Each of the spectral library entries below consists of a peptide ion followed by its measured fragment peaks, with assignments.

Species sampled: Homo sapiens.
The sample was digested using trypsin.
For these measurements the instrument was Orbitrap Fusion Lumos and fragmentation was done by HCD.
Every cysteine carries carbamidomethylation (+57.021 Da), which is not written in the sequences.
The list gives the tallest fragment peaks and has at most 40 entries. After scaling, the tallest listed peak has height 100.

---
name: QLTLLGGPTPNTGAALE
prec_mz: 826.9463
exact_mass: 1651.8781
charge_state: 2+
mz: [148.060,157.133,185.128,212.103,214.155,242.150,261.144,295.140,310.212,313.151,325.187,343.198,411.261,421.245,438.272,439.255,441.210,456.282,494.237,512.247,551.356,552.341,569.366,588.325,597.333,607.831,616.836,735.344,753.354,772.385,806.379,807.368,824.392,863.499,881.510,937.475,1084.527,1321.711,1375.734,1392.750]
intensity: [45,35,31,27,20,52,100,17,19,31,27,32,20,18,48,42,33,36,21,46,23,18,46,25,19,22,51,20,30,50,19,18,24,47,71,21,19,22,19,31]
label: ["y1","internal AL-CO","internal AL","internal PN","a2","b2","y2","internal TPN-H2O",null,"internal TPN","b3-H2O","b3",null,null,"b4-H2O","b4-NH3","internal PNTGA","b4",null,"internal PNTGAA","b5-H2O","b5-NH3","b5",null,null,null,null,null,null,"y8",null,null,null,"b9-H2O","b9",null,"y12","b14","b15-NH3","b15"]
P(correct): 0.99

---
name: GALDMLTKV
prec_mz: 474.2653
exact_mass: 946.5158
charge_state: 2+
mz: [100.112,101.071,104.053,110.071,118.086,120.080,129.066,129.102,136.075,147.113,155.081,157.133,175.119,178.224,183.112,197.128,201.123,212.139,215.139,229.118,229.154,230.149,242.150,246.181,247.074,302.150,303.153,304.156,347.229,357.177,360.159,443.195,460.313,461.206,488.216,574.291,591.353,688.369,706.380,819.463]
intensity: [100,35,10,6,9,12,22,50,5,6,5,8,5,5,6,9,18,7,7,22,7,36,14,32,9,6,7,8,36,7,17,6,20,16,5,5,34,6,67,34]
label: [null,"a2","immonium M",null,"y1",null,"b2",null,null,null,null,null,null,null,null,"internal LT-H2O","internal LD-CO","internal TK-H2O","internal LT","internal LD","y2-NH3","internal TK","b3","y2","internal DM",null,null,null,"y3","b4","internal LDM",null,"y4","internal DMLT","b5",null,"y5","y6-H2O","y6","y7"]
P(correct): 0.99

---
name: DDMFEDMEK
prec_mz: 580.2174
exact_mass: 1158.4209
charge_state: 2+
mz: [120.081,129.102,131.118,147.113,155.082,171.076,183.113,185.056,203.066,225.123,228.134,229.118,229.155,231.061,240.098,242.150,246.145,251.121,258.145,276.155,284.124,356.193,357.177,362.102,389.219,392.145,407.196,412.183,503.261,522.223,527.225,633.256,651.265,657.327,725.361,765.359,786.378,798.333,914.435,929.374]
intensity: [22,16,12,11,8,12,8,25,24,11,24,25,10,37,16,51,11,9,8,12,13,10,8,13,10,12,18,11,12,24,11,11,51,19,17,15,15,100,8,35]
label: ["immonium F","y1-H2O",null,"y1",null,null,null,null,"a2",null,null,null,null,"b2",null,null,null,null,"y2-H2O","y2",null,null,null,"b3",null,"internal FED","y3",null,null,"y4",null,"y5-H2O","y5",null,null,null,null,"y6",null,"y7"]
P(correct): 0.99

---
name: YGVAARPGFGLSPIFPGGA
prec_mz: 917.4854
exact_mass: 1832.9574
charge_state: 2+
mz: [155.081,170.421,170.533,183.149,204.097,211.144,212.103,245.128,283.140,301.150,358.212,368.229,396.223,448.219,579.806,588.811,618.335,628.333,637.337,658.355,679.882,693.880,694.379,745.387,767.412,919.479,1026.566,1061.586,1089.583,1148.620,1158.604,1176.614,1216.635,1358.755,1386.750,1437.775,1443.774,1489.829,1505.824,1533.818]
intensity: [13,3,3,5,5,4,6,2,5,100,4,3,2,27,4,4,13,3,7,9,2,3,3,3,4,3,4,3,9,5,6,28,3,16,32,6,2,3,34,100]
label: ["internal PG",null,null,"internal PI-CO","y3","internal PI","internal PGG","internal FP","y4-H2O","y4","internal PIF",null,null,"y5","b12-H2O^2","b12^2","b6","b13-H2O^2","b13^2","y7",null,"b14^2","b14^2+i","y8","b15^2","b9",null,"a11","b11","a12","b12-H2O","b12","y13","a14","b14",null,"y15",null,"a15","b15"]
P(correct): 0.99